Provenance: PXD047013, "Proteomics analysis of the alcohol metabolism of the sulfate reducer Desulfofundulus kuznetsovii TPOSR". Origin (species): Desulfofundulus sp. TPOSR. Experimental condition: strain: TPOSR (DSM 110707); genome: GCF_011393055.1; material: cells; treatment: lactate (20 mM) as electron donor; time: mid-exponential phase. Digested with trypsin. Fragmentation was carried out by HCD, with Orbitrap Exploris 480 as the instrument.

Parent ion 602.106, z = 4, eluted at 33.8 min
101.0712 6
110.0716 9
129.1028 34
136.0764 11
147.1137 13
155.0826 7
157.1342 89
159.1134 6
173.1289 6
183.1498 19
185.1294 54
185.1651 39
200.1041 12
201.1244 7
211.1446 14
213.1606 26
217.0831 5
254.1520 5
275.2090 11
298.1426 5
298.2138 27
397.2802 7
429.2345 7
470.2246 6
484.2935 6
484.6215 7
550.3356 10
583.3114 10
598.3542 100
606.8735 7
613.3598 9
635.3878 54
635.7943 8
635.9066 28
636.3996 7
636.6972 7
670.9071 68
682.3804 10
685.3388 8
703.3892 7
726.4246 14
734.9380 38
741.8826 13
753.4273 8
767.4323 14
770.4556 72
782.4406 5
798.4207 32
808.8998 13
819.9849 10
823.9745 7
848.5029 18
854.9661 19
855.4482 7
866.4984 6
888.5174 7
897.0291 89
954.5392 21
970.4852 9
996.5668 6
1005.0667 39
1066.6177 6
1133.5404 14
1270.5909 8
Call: AIIVTDPGVAQAGIADRVAQALKK
Est. probability: 0.99
Theoretical neutral mass: 2404.3802 Da
Cleavages seen: 15 of 23
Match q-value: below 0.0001
Protein: Iron-containing alcohol dehydrogenase (GFC01_10190, A0A6N7IR89)
Protein positions: 39-62
Precursor neutral mass: 2404.395 Da
Order not shown by the fragments: A1-I2, A15-L22
Peak identities: 101.0712 is imm Q, 129.1028 is y1-H2O, 147.1137 is y1, 155.0826 is int. PG, 157.1342 is a2, 173.1289 is int. VT-CO, 185.1294 is b2, 185.1651 is int. IV-CO, 200.1041 is int. AQ, 201.1244 is int. VT, 213.1606 is int. IV, 217.0831 is int. TD, 254.1520 is int. PGV, 275.2090 is y2, 298.2138 is b3, 397.2802 is b4, 429.2345 is int. IVTD, 550.3356 is y10^2, 598.3542 is y18^3, 606.8735 is y11^2, 613.3598 is b6, 635.3878 is y12^2, 636.6972 is y19^3, 670.9071 is y13^2, 726.4246 is y14-NH3^2, 734.9380 is y14^2, 767.4323 is b8, 770.4556 is y15^2, 819.9849 is y16^2, 848.5029 is y17^2, 866.4984 is b9, 888.5174 is y18-NH3^2, 897.0291 is y18^2, 954.5392 is y19^2, 1005.0667 is y20^2